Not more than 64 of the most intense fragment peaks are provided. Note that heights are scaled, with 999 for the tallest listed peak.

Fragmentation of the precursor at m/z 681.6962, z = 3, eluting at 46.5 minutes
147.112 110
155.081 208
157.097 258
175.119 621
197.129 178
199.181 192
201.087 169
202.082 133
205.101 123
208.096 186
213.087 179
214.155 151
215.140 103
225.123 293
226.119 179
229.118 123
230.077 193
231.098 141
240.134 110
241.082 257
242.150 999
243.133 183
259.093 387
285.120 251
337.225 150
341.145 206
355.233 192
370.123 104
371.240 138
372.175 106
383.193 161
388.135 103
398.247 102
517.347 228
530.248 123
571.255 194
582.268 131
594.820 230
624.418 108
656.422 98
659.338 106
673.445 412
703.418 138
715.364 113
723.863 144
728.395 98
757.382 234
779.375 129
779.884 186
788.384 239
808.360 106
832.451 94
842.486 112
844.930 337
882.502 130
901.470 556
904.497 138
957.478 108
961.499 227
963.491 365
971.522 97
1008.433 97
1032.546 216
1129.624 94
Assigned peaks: -
Proposed sequence: unassigned

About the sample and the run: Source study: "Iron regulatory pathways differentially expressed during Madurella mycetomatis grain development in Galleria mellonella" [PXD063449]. Taxon: Madurella mycetomatis. Experimental condition: strain: MM55; material: mycelia; treatment: iron limitation; time: 7 days; medium: iron-deplete yeast nitrogen base with glucose and glutamine, pH 6.5; extract: SDS lysate, FASP tryptic digest. The digest was prepared with trypsin. The mass spectrometer used was Q Exactive, with HCD as the fragmentation method.